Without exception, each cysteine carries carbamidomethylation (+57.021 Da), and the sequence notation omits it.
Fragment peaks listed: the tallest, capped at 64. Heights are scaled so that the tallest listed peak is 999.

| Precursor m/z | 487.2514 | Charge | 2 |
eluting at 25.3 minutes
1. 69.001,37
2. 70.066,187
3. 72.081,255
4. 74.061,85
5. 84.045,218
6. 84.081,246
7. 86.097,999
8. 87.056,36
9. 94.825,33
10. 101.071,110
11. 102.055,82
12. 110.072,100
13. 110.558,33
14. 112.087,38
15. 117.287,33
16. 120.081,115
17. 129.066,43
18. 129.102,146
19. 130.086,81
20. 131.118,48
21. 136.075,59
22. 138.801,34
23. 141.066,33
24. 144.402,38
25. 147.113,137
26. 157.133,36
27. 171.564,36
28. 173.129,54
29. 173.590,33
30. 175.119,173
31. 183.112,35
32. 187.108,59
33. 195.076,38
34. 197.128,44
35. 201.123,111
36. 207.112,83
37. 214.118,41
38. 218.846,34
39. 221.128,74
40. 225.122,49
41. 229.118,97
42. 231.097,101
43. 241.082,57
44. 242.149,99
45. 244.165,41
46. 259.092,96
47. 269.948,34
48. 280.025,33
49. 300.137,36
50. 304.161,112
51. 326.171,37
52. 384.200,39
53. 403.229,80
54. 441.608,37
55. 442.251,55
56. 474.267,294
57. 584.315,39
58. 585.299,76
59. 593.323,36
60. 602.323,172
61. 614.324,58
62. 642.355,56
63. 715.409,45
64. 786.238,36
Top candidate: EEIQAVER
Chance of being right: 0.99
Close rivals: -
PTMs: none; Molecular formula: C40H68N12O16; Calculated mass: 972.4876 Da; Precursor error: +0.6 ppm; Explained intensity: 55%; Bond coverage: 6 of 7; From protein: Cytoplasmic aconitate hydratase (ACO1, A0A671UBX0); Protein positions: 614-621; Observed mass: 972.488 Da
Annotation:
* 175.119 = y1 +R
* 304.161 = y2 +E
* 403.229 = y3 +V
* 474.267 = y4 +A
* 602.323 = y5 +Q
* 715.409 = y6 +I
* 259.092 = b2 +EE
* 584.315 = y5-H2O
* 585.299 = y5-NH3
* 241.082 = b2-H2O
* 102.055 = a1
* 231.097 = a2
* 201.123 = internal-VE-CO
* 229.118 = internal-VE
* 242.149 = internal-IQ
* 72.081 = V immonium
* 84.045 = E-H2O immonium
* 86.097 = L/I immonium
* 101.071 = Q immonium
* 112.087 = R-NH3 immonium

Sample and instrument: Origin (species): Sparus aurata. The proteins had been digested by trypsin. What were the spectra measured on? Q Exactive.